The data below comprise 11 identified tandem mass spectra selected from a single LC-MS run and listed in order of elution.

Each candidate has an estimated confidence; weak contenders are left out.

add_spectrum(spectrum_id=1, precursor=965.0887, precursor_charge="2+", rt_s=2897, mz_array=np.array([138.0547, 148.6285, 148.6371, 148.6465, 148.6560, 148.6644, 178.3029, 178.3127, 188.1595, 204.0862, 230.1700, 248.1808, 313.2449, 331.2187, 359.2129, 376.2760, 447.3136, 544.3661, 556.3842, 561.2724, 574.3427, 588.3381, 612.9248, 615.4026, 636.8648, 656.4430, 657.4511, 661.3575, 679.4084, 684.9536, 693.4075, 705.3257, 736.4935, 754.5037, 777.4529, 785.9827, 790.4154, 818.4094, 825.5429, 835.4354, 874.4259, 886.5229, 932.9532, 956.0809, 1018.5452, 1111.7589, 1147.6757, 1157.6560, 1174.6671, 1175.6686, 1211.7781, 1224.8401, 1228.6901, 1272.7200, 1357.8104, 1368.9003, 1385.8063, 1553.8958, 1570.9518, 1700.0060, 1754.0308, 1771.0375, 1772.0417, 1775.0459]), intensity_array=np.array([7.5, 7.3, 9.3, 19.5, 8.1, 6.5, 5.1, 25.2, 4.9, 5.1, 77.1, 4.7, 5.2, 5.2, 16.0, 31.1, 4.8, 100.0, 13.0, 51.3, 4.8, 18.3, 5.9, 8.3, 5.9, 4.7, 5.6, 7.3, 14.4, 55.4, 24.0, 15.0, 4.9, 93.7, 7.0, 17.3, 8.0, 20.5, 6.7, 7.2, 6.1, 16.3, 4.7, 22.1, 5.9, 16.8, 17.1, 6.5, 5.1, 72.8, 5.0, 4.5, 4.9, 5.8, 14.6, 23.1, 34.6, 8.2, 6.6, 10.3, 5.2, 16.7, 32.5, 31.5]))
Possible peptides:
#1 [TMT6plex]-ESDGSLK[TMT6plex]PLPAK[TMT6plex] | 0.99
Calculated monoisotopic mass: 1928.1551 Da
Peak identities: 544.3661 y3; 754.5037 y5; 230.1700 whole tag; 1175.6686 b7; 684.9536 y9++; 561.2724 b3; 1385.8063 b9; 376.2760 y1; 693.4075 b9++; 1368.9003 y9; 956.0809 p-H2O++; 818.4094 b6; 588.3381 b7++; 785.9827 y11++; 1147.6757 a7; 1111.7589 y6; 359.2129 b1; 705.3257 b5; 1357.8104 a9; 556.3842 y6++; 615.4026 internal GSLK[TMT6plex]; 1553.8958 b11; 790.4154 a6; 777.4529 b11++; 1570.9518 y11; 1157.6560 b7-H2O; 636.8648 b8++; 612.9248 y7++; 1272.7200 b8; 657.4511 y4; 331.2187 a1; 447.3136 y2; 656.4430 y8++; 1224.8401 y7

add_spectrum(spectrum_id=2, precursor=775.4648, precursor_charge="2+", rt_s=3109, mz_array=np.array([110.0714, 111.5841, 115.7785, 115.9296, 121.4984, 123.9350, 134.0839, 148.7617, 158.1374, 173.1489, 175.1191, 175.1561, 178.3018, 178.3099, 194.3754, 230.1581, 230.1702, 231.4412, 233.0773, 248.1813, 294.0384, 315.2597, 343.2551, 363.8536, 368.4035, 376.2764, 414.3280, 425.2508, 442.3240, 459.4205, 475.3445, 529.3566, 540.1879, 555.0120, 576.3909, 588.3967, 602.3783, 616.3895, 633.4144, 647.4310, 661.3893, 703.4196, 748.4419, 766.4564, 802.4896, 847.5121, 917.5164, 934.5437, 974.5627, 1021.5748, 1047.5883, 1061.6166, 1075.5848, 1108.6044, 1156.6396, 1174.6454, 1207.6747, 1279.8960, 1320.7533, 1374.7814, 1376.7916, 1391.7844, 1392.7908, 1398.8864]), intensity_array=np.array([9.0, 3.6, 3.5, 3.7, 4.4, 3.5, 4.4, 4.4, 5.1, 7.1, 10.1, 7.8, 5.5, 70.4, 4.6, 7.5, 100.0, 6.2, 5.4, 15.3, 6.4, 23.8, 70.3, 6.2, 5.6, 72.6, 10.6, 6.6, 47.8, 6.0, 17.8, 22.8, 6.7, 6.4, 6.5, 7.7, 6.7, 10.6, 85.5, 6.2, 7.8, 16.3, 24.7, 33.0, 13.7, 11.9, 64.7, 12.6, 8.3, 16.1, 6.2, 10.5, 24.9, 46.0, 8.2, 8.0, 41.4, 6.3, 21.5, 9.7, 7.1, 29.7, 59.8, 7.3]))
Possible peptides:
#1 [TMT6plex]-LVSSSVDGTVK[TMT6plex] | 0.99
Calculated monoisotopic mass: 1548.9129 Da
Peak identities: 230.1702 whole tag; 633.4144 y4; 376.2764 y1; 343.2551 b1; 917.5164 b7; 442.3240 b2; 1108.6044 y9; 1207.6747 y10; 766.4564 p-H2O++; 1075.5848 b9; 748.4419 y5; 315.2597 a1; 529.3566 b3; 475.3445 y2; 703.4196 b5; 1021.5748 y8; 802.4896 b6; 934.5437 y7; 847.5121 y6; 616.3895 b4; 414.3280 a2; 1156.6396 b10-H2O; 1174.6454 b10; 588.3967 a4; 576.3909 y3; 1047.5883 a9

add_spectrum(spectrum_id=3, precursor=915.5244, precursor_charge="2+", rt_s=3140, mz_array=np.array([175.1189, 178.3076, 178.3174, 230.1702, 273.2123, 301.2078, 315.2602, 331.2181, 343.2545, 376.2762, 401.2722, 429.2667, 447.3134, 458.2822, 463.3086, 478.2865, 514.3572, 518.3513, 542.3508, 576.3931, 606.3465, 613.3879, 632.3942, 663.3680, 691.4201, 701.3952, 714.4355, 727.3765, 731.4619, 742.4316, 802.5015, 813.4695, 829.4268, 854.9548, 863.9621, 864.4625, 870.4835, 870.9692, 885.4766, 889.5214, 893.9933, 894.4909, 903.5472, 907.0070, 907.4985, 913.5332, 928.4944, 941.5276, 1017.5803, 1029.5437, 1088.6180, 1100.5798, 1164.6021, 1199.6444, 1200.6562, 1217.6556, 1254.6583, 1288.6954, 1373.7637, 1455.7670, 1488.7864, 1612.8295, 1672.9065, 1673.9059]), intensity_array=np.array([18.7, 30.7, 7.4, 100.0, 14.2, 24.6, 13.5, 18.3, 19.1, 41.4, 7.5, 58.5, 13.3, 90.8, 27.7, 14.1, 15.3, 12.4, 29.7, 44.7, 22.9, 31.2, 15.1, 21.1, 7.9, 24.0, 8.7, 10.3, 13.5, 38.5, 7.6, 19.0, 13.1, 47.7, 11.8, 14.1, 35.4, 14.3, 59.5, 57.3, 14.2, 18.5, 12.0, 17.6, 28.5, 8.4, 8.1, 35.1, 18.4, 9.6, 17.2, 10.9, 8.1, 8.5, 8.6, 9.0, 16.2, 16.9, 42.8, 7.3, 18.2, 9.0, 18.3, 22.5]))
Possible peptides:
#1 [TMT6plex]-AQIAEAGAPTDISK[TMT6plex] | 0.99
Calculated monoisotopic mass: 1829.0300 Da
Peak identities: 230.1702 whole tag; 429.2667 b2; 889.5214 y6; 576.3931 y3; 376.2762 y1; 742.4316 b5; 870.4835 b7; 941.5276 b8; 613.3879 b4; 542.3508 b3; 463.3086 y2; 301.2078 b1; 701.3952 y12++; 813.4695 b6; 1017.5803 y8; 907.0070 p-NH3++; 1088.6180 y9; 1288.6954 y11; 1254.6583 b11; 514.3572 a3; 273.2123 a1; 1217.6556 y10; 714.4355 a5; 1200.6562 y10-H2O 13C; 1199.6444 y10-H2O; 913.5332 a8; 691.4201 y4; 401.2722 a2

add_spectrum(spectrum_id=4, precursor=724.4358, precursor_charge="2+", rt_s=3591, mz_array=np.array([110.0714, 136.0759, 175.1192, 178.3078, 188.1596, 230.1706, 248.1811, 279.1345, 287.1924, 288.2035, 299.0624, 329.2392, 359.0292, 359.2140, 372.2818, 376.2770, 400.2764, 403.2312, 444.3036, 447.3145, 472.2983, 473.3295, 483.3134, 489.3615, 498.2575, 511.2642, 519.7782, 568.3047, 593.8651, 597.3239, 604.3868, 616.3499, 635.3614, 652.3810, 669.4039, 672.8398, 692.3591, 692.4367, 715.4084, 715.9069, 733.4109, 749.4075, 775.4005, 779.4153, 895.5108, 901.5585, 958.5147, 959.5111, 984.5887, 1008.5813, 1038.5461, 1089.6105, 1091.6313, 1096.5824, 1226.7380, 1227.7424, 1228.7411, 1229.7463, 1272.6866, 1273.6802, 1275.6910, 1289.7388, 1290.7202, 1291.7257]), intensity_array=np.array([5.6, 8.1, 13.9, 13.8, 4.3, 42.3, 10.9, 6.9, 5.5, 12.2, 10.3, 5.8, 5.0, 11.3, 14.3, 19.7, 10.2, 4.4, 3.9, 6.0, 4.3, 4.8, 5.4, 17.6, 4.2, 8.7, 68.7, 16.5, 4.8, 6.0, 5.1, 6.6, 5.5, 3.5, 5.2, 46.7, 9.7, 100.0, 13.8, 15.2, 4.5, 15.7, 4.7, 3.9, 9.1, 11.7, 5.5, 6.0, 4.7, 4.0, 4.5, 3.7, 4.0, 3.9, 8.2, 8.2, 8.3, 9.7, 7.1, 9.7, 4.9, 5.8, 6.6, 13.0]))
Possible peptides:
#1 [TMT6plex]-GIM[Oxidation]PTVDLK[TMT6plex] | 0.90
Calculated monoisotopic mass: 1446.8522 Da
Peak identities: 692.4367 p-CH4SO++; 230.1706 whole tag; 376.2770 y1; 489.3615 y2; 372.2818 a2; 901.5585 y6; 400.2764 b2; 895.5108 b7-CH4SO; 959.5111 b7; 287.1924 b1; 483.3134 b3-CH4SO; 604.3868 y3

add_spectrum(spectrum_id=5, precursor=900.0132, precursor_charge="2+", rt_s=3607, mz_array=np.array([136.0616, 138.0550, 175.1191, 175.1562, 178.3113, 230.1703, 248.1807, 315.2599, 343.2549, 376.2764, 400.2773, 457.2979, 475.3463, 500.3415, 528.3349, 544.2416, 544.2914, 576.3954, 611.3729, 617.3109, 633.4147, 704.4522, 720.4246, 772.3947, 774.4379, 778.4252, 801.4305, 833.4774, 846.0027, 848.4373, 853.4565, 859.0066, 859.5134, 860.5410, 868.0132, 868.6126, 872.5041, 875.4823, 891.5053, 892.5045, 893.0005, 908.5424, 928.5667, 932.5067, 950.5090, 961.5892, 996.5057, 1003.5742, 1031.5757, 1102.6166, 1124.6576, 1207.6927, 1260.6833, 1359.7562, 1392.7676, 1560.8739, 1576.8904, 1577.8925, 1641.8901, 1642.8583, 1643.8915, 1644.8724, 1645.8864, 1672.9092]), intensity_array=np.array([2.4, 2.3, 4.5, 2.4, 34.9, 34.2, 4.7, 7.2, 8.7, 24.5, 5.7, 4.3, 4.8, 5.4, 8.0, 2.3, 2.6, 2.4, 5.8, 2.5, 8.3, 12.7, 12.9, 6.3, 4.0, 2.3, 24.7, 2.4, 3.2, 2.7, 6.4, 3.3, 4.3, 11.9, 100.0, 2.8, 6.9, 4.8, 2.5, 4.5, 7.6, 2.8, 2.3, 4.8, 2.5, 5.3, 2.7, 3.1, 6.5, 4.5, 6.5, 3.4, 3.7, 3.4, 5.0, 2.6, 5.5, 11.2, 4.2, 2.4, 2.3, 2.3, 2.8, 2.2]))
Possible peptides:
#1 [TMT6plex]-LGGAM[Oxidation]YTGVAGTVK[TMT6plex] | 0.99
Calculated monoisotopic mass: 1798.0065 Da
Peak identities: 868.0132 p-CH4SO++; 230.1703 whole tag; 376.2764 y1; 704.4522 y5; 860.5410 y7; 343.2549 b1; 633.4147 y4; 528.3349 b4; 315.2599 a1; 1124.6576 y9; 1031.5757 b9-CH4SO; 611.3729 b5-CH4SO; 400.2773 b2; 500.3415 a4; 961.5892 y8; 1392.7676 y13-CH4SO; 932.5067 b8-CH4SO; 875.4823 b7-CH4SO; 475.3463 y2; 1102.6166 b10-CH4SO; 457.2979 b3; 774.4379 b6-CH4SO; 1260.6833 b12-CH4SO; 1359.7562 b13-CH4SO; 1207.6927 y10-CH4SO; 996.5057 b8; 891.5053 p-NH3++; 576.3954 y3

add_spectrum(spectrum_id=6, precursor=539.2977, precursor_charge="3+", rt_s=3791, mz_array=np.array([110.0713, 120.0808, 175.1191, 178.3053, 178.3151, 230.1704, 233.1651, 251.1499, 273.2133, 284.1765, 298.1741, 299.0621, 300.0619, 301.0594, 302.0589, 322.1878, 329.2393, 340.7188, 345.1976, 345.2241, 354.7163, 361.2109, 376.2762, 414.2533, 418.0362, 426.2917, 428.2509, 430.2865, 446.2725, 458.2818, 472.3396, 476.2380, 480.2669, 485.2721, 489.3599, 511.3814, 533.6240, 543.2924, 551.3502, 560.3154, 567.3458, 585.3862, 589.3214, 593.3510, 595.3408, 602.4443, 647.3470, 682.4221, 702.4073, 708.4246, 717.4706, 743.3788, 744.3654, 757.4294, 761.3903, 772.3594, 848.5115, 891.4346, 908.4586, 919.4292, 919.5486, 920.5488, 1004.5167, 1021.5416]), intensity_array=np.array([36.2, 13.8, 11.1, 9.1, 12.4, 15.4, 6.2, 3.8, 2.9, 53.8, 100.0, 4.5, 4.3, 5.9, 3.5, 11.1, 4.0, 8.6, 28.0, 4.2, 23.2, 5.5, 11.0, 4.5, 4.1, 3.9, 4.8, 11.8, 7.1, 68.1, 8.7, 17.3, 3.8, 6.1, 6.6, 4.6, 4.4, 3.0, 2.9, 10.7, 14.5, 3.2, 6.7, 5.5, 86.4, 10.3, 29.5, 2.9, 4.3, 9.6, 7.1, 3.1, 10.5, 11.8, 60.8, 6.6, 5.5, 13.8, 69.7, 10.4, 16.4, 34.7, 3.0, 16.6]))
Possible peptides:
#1 [TMT6plex]-DLHLFNSNTGIR | 0.99
Calculated monoisotopic mass: 1614.8681 Da
Peak identities: 298.1741 b3++; 595.3408 b3; 908.4586 y8; 458.2818 b2; 761.3903 y7; 110.0713 immonium H; 647.3470 y6; 345.1976 b1; 354.7163 b4++; 1021.5416 y9; 230.1704 whole tag; 567.3458 a3; 120.0808 immonium F; 891.4346 y8-NH3; 430.2865 a2; 175.1191 y1; 560.3154 y5; 744.3654 y7-NH3; 708.4246 b4; 446.2725 y4; 485.2721 b6++; 428.2509 b5++; 533.6240 p-NH3+++; 345.2241 y3; 251.1499 internal LH; 743.3788 y7-H2O; 543.2924 y5-NH3; 1004.5167 y9-NH3

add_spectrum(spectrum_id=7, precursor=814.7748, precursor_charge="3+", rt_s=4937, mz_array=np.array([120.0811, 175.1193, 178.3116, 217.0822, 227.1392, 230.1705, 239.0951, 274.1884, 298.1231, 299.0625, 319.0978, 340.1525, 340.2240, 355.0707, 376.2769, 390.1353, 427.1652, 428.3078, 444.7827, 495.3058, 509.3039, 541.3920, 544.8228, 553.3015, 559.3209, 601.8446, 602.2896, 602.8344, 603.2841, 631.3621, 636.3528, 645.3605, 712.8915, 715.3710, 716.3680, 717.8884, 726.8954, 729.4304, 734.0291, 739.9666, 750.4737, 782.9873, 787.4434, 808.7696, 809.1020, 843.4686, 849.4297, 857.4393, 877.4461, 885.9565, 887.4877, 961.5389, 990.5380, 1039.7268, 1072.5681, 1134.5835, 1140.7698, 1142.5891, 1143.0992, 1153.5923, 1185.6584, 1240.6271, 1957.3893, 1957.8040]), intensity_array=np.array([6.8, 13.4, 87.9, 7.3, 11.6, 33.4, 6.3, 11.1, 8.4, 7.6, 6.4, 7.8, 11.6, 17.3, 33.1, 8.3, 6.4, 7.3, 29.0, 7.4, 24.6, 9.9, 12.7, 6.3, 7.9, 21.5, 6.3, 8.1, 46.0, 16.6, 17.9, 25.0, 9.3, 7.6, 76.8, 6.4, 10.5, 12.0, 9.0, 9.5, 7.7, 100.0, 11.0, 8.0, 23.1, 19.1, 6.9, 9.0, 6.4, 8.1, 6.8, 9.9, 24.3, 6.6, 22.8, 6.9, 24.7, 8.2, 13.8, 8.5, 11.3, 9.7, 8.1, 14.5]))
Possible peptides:
#1 [TMT6plex]-K[TMT6plex]VSDEANSYFNGLGVEVR | 0.99
Calculated monoisotopic mass: 2441.2956 Da
Peak identities: 230.1705 whole tag; 444.7827 b4++; 645.3605 b8++; 509.3039 b5++; 990.5380 y9; 809.1020 p-NH3+++; 601.8446 b7++; 843.4686 y8; 636.3528 b8-H2O++; 175.1193 y1; 544.8228 b6++; 729.4304 y7; 1185.6584 b7-NH3; 274.1884 y2; 726.8954 b9++; 1240.6271 y11; 857.4393 b11++; 1153.5923 y10; 885.9565 b12++; 808.7696 p-H2O+++; 559.3209 y5; 120.0811 immonium F; 877.4461 b12-NH3++; 717.8884 b9-H2O++

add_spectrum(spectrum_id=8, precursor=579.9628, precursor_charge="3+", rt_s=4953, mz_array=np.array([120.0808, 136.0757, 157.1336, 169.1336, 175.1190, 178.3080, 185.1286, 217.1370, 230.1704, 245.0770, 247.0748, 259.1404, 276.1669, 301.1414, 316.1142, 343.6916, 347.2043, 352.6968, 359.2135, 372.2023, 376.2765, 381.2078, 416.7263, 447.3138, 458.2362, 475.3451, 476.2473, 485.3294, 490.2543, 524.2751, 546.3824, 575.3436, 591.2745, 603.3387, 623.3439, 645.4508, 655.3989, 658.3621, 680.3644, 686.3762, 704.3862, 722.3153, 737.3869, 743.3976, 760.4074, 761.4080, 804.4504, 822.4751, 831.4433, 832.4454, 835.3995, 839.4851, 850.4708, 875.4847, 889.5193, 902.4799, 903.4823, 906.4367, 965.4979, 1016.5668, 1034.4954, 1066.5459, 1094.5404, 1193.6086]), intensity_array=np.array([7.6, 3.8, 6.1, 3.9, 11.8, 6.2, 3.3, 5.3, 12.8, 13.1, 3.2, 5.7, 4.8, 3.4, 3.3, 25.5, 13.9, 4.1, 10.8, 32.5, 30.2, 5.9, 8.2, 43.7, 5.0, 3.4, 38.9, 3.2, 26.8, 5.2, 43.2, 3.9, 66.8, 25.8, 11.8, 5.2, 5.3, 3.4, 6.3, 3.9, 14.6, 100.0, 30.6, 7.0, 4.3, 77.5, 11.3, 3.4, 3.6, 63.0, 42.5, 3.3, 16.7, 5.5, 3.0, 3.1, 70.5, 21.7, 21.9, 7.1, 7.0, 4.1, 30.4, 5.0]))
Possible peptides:
#1 [TMT6plex]-EMLTGAALMDEATR | 0.99
Calculated monoisotopic mass: 1736.8640 Da
Peak identities: 722.3153 y6; 761.4080 b5; 903.4823 b7; 591.2745 y5; 832.4454 b6; 835.3995 y7; 476.2473 y4; 490.2543 b2; 603.3387 b3; 906.4367 y8; 704.3862 b4; 347.2043 y3; 245.0770 internal DE; 230.1704 whole tag; 175.1190 y1; 804.4504 a6; 359.2135 b1; 1016.5668 b8; 743.3976 b5-H2O; 1034.4954 y10; 157.1336 internal AL-CO; 259.1404 y2-NH3; 875.4847 a7; 458.2362 y4-H2O; 276.1669 y2; 686.3762 b4-H2O; 575.3436 a3; 185.1286 internal AL; 316.1142 internal DEA; 247.0748 internal MD

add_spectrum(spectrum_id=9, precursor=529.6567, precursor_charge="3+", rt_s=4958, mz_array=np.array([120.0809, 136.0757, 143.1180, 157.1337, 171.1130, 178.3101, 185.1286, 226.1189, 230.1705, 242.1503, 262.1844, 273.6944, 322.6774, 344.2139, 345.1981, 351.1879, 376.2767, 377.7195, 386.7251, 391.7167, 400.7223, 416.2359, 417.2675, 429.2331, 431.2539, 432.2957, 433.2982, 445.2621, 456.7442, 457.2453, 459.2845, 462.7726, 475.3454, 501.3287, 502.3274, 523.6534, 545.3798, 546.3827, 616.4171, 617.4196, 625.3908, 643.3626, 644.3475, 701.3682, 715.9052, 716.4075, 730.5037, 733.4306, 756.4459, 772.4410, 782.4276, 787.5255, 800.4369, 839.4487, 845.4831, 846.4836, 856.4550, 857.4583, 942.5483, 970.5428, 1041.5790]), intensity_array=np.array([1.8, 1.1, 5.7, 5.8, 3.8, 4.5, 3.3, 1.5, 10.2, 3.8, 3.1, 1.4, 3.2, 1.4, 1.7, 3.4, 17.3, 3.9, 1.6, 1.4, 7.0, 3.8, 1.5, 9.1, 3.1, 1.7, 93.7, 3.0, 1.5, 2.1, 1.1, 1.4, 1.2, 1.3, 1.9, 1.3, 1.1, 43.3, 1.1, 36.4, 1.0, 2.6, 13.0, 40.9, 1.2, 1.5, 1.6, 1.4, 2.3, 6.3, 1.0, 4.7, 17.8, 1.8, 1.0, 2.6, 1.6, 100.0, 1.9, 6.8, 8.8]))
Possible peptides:
#1 [TMT6plex]-DAIDGVGIALGK[TMT6plex] | 0.99
Calculated monoisotopic mass: 1585.9445 Da
Peak identities: 857.4583 b7; 433.2982 y2; 546.3827 y3; 701.3682 b5; 617.4196 y4; 800.4369 b6; 376.2767 y1; 644.3475 b4; 230.1705 whole tag; 1041.5790 b9; 970.5428 b8; 772.4410 a6; 157.1337 internal AI-CO; 143.1180 internal GI-CO; 787.5255 y6; 171.1130 internal GI; 416.2359 b2; 242.1503 internal GIA; 185.1286 internal AI; 942.5483 a8; 839.4487 b7-H2O; 345.1981 b1; 730.5037 y5; 273.6944 y3++; 523.6534 p-H2O+++; 501.3287 a3; 782.4276 b6-H2O

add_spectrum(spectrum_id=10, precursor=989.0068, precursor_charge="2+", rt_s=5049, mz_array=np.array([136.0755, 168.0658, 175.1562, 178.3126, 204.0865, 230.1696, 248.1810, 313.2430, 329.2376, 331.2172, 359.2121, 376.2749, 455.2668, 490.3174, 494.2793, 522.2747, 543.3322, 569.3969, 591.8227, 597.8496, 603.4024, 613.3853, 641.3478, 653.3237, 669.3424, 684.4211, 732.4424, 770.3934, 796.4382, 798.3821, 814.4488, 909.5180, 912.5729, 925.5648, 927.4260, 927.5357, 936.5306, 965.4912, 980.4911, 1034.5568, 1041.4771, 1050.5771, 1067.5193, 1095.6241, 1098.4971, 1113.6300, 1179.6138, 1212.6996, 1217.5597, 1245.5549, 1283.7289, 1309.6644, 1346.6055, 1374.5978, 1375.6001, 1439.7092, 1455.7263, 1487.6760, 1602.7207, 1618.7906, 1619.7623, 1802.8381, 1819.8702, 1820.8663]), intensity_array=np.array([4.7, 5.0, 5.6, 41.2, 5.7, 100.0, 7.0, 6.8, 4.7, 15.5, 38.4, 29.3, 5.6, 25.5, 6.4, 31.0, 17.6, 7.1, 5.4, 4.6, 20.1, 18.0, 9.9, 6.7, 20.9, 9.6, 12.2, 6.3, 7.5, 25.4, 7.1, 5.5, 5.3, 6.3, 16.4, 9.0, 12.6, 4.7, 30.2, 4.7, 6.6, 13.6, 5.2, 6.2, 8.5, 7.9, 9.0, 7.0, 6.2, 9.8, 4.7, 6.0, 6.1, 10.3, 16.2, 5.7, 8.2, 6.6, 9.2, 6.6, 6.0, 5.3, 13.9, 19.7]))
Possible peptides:
#1 [TMT6plex]-EYFEENGFELNK[TMT6plex] | 0.99
Calculated monoisotopic mass: 1975.9933 Da
Peak identities: 230.1696 whole tag; 359.2121 b1; 522.2747 b2; 980.4911 p-NH3++; 376.2749 y1; 490.3174 y2; 798.3821 b4; 669.3424 b3; 603.4024 y3; 927.4260 b5; 1375.6001 b9 13C; 331.2172 a1; 1050.5771 y7; 936.5306 y6; 732.4424 y4; 1374.5978 b9; 641.3478 a3; 1245.5549 b8; 1179.6138 y8; 1098.4971 b7; 1455.7263 y10; 1618.7906 y11; 1041.4771 b6; 1487.6760 b10; 494.2793 a2; 770.3934 a4; 1217.5597 a8; 1346.6055 a9; 136.0755 immonium Y

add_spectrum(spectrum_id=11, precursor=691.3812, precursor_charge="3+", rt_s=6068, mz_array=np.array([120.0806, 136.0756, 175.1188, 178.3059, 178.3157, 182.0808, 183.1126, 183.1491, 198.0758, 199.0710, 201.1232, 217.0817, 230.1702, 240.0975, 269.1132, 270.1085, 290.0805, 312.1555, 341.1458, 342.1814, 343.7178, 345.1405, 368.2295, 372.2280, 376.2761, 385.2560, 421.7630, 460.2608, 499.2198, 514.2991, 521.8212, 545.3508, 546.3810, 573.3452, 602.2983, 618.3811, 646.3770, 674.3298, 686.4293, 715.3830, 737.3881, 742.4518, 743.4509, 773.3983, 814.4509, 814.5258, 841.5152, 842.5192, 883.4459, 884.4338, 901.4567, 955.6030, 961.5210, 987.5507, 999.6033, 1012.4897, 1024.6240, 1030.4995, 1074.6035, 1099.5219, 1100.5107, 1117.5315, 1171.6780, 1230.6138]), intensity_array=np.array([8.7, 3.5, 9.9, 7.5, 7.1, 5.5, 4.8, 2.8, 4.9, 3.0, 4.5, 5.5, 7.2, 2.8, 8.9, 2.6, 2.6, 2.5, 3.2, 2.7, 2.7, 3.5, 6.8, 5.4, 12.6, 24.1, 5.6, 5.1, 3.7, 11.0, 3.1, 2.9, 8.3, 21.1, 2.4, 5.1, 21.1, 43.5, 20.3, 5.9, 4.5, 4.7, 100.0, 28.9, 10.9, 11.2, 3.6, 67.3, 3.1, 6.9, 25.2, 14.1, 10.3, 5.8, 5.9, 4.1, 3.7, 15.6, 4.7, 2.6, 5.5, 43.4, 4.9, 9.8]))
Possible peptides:
#1 [TMT6plex]-ETLLGVLSEQVC[Carbamidomethyl]EPIR | 0.99
Calculated monoisotopic mass: 2071.1186 Da
Peak identities: 743.4509 b5; 842.5192 b6; 674.3298 y5; 1117.5315 y9; 773.3983 y6; 901.4567 y7; 385.2560 y3; 573.3452 b3; 686.4293 b4; 1030.4995 y8; 955.6030 b7; 814.5258 a6; 514.2991 y4; 175.1188 y1; 1230.6138 y10; 230.1702 whole tag; 884.4338 y7-NH3; 368.2295 y3-NH3; 217.0817 internal SE; 1100.5107 y9-NH3; 460.2608 b2; 1171.6780 b9; 183.1126 internal LS-H2O; 201.1232 internal LS; 1012.4897 y8-H2O; 1024.6240 b8-H2O; 345.1405 internal SEQ; 883.4459 y7-H2O; 199.0710 internal SE-H2O; 545.3508 a3; 290.0805 internal C[Carbamidomethyl]E; 1099.5219 y9-H2O
Probably mixed in: [TMT6plex]-EENLVFLPGDALGLK[TMT6plex] [z=3] - 376.2761 y1; 546.3810 y3; 602.2983 b3; 715.3830 b4; 814.4509 b5; 961.5210 b6; 999.6033 y8; 1074.6035 b7

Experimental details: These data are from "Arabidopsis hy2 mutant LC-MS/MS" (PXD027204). Organism: Arabidopsis thaliana. The study asks how the phytochromobilin synthase gene HY2 takes part in the salt stress response of Arabidopsis. Seedlings of wild type (Col-4) and the hy2 mutant were treated with 200 mM NaCl or water (mock) for 5 h. Proteins were compared by TMT6-labelled quantitative proteomics with peptide pre-fractionation. Recorded for this sample: strain: Col-4; material: seedlings; genotype: wild type; medium: half-strength Murashige and Skoog, 1% sucrose, agar; fraction: 5. Proteolysis: trypsin. These are HCD spectra acquired on Orbitrap Fusion Lumos.